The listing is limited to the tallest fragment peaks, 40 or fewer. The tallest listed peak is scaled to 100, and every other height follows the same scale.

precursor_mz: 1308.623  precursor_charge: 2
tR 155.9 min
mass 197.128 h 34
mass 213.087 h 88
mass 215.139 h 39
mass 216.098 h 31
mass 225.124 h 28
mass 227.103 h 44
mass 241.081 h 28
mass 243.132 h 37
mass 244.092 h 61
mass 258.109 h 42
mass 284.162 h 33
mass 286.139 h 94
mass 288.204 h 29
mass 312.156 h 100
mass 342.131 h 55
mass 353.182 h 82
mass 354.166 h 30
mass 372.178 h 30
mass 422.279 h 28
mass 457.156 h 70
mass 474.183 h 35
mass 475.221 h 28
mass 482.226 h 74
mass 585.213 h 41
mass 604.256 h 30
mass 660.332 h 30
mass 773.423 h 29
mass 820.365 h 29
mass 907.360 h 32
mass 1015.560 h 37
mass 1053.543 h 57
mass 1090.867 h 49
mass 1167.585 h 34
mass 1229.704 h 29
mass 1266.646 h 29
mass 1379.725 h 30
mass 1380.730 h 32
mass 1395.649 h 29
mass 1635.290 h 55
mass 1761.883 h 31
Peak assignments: {"286.139": "b3+", "820.365": "y7+"}
Sequences that fit:
1. GVEIEGPLSAETNWEIAHMISGFE, probability 60%
Precursor neutral mass: 2615.231 Da

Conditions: Derived from Felis catus. Conditions of this sample: material: brain tissue; health: healthy. Digestion: trypsin. Mass spectrometer Q Exactive HF, fragmentation HCD.